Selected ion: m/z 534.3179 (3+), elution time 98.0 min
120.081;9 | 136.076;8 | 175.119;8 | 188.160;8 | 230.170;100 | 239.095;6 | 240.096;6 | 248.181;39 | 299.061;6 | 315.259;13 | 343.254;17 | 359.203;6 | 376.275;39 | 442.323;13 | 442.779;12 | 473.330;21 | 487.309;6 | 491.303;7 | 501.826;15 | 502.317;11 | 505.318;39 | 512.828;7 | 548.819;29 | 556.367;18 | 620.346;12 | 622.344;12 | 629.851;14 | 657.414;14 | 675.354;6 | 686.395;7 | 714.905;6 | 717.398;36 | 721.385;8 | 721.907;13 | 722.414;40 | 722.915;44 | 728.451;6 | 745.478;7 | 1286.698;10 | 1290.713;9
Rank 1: [TMT6plex]-IVNTARPDEK[TMT6plex] (confidence 0.99)
Chemical formula: C64[13C]8H123N17[15N]2O21 | Explained intensity: 56% | Bonds covered: 9 of 9 | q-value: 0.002 | Source protein: Alpha-actinin-4 (ACTN4, O43707) | Protein's organism: Homo sapiens | Observed mass: 1599.932 Da | Termini: one end was not made by the enzyme
Peak annotations:
  376.275 y1
  505.318 y2
  620.346 y3
  717.398 y4
  359.203 y4^2
  629.851 y9^2
  343.254 b1
  442.323 b2
  556.367 b3
  657.414 b4
  728.451 b5
  442.779 b6^2
  491.303 b7^2
  548.819 b8^2
  487.309 y2-H2O
  315.259 a1
  230.170 cleaved tag

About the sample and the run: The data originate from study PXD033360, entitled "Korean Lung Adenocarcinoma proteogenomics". The sample originates from Homo sapiens. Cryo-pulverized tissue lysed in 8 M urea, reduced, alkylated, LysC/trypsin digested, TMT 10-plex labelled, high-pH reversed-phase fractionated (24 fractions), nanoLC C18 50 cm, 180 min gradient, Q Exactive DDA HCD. Recorded for this sample: material: lung tissue; clinical group: never-smoker lung adenocarcinoma without EGFR or ALK alteration; extract: tryptic peptides, high-pH reversed-phase fraction, global proteome; fraction: 23. The protease used was trypsin. For these measurements the instrument was Q Exactive and fragmentation was done by HCD.